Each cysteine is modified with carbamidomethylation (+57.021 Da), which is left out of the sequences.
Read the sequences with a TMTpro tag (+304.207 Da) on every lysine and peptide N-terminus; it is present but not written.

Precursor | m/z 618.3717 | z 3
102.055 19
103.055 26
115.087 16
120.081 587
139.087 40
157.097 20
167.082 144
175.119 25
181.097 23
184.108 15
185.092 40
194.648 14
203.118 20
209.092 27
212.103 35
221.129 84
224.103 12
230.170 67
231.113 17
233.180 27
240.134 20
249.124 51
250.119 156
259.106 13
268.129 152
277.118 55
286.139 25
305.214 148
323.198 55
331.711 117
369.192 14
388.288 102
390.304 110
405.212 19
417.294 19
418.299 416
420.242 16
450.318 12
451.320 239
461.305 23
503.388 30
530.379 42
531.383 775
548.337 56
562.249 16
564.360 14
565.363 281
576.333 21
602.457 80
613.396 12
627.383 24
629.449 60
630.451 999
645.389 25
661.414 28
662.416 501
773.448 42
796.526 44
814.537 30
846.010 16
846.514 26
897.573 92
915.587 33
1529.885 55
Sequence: ILVPSTFEPNK
Chance of being right: 99%
Runners-up: n/a
Chemical formula: C74[13C]14H143N15[15N]4O23
Calculated mass: 1852.0955 Da
Intensity explained: 85%
Cleavages seen: 8 of 10
Protein match: Calpain-2 catalytic subunit (CAPN2, P17655)
Stretches of unproven order: P4-S5, F7-E8
Matched peaks:
451.320: y1
565.363: y2
662.416: y3
331.711: y3^2+
418.299: b1
531.383: b2
630.451: b3
814.537: b5
915.587: b6
548.337: y2-NH3
645.389: y3-NH3
323.198: y3-NH3^2+
773.448: y4-H2O
796.526: b5-H2O
897.573: b6-H2O
390.304: a1
503.388: a2
602.457: a3
157.097: int. PS-CO
167.082: int. PS-H2O
184.108: int. PN-CO
185.092: int. PS
212.103: int. PN
221.129: int. TF-CO
231.113: int. TF-H2O
249.124: int. TF
259.106: int. FE-H2O
268.129: int. PST-H2O
277.118: int. FE
286.139: int. PST
562.249: int. PSTFE
102.055: immonium E
120.081: immonium F
305.214: whole tag

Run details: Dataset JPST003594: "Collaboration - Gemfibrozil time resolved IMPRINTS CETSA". The sample material stems from Homo sapiens. Sample conditions: strain: PC3; fraction: 18. The peptides come from proteins digested with trypsin. Acquired on Q Exactive with HCD.